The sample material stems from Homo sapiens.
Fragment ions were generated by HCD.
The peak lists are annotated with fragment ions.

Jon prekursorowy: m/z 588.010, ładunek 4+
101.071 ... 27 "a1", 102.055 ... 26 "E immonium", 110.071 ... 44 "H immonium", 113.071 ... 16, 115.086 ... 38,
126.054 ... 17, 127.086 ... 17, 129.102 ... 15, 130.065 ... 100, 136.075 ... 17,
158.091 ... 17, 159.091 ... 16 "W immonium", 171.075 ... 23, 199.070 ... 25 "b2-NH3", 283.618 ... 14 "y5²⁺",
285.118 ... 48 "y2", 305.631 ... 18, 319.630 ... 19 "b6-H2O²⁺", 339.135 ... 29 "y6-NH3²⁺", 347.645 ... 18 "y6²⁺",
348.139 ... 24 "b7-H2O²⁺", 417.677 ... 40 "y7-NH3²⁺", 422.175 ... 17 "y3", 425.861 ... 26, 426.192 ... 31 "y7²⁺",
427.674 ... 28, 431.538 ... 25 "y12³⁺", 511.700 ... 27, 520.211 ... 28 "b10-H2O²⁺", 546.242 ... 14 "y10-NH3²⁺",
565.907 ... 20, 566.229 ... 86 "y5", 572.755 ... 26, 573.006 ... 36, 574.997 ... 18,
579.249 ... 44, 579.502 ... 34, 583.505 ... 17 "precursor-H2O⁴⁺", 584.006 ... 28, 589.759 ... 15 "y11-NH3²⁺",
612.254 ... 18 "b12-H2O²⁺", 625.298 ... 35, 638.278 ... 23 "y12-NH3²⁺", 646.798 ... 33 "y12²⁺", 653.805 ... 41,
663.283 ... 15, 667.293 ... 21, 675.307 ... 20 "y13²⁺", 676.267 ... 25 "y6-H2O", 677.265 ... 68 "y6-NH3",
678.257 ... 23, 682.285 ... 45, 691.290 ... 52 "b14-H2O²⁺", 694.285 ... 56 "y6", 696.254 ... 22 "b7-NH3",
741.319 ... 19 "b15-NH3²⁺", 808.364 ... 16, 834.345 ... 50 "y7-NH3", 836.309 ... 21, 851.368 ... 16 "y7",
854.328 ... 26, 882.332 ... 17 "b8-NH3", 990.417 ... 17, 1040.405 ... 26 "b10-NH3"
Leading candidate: QSESSHGWTGPSTGVR[+0.9840]QGSHHE
Reliability: 0.85
Competing matches: nothing close
PTMs: citrullination on R16 | Molecular formula: C96H141N33O37 | Matched intensity: 55% | Backbone bonds with an ion: 7 of 21 | From protein: Filaggrin (FLG, P20930) | Residues: 802-823 | Measured neutral mass: 2348.011 Da | Order not fixed by the main ion series: Q1-T9, P11-V15, G18-S19, H21-E22